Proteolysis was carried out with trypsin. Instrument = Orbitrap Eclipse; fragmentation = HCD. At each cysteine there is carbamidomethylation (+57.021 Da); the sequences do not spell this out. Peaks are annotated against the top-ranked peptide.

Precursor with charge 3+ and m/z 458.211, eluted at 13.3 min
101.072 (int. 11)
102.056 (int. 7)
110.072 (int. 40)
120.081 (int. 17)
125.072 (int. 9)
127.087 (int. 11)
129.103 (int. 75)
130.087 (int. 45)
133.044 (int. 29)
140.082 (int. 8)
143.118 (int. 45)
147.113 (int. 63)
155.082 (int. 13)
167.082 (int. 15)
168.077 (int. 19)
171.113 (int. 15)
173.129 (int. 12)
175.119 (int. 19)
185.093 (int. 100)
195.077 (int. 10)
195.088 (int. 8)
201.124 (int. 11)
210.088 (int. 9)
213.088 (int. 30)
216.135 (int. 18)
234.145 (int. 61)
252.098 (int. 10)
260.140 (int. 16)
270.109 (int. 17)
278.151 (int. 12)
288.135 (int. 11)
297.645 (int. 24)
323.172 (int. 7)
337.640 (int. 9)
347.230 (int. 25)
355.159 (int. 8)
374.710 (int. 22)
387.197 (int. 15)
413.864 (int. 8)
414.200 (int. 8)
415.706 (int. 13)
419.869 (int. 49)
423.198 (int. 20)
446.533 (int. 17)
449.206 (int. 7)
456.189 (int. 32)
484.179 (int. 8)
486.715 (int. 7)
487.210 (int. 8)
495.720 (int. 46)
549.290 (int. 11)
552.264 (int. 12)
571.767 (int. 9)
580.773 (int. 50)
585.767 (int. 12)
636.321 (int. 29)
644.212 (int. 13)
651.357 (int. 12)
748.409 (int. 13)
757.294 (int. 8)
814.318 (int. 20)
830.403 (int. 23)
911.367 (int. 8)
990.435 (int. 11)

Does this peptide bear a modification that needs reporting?
No reportable modification.

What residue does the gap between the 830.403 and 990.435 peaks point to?
A gap of 160.032 fits cysteine (C) with carbamidomethylation, residue mass 160.031.

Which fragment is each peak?
147.113: y(1) +K, 234.145: y(2) +S, 347.230: y(3) +I, 549.290: y(5) +SD, 636.321: y(6) +S, 387.197: y(7)(2+) +H, 830.403: y(8) +G, 415.706: y(8)(2+), 990.435: y(9) +C, 495.720: y(9)(2+), 552.264: y(10)(2+) +L, 580.773: y(11)(2+) +G, 419.869: y(12)(3+) +P, 213.088: b(2) +DP, 270.109: b(3) +G, 911.367: b(9), 456.189: b(9)(2+), 129.103: y(1)-H2O, 130.087: y(1)-NH3, 216.135: y(2)-H2O, 486.715: y(9)-H2O(2+), 487.210: y(9)-NH3(2+), 571.767: y(11)-H2O(2+), 195.077: b(2)-H2O, 252.098: b(3)-H2O, 185.093: a(2), 127.087: int. PG-CO, 143.118: int. GL-CO, 155.082: int. PG, 171.113: int. GL, 173.129: int. IS-CO, 195.088: int. GH, 201.124: int. IS, 110.072: H immonium, 133.044: C(cam) immonium

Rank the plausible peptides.
DPGLCGHSSDISK [very high, 99%]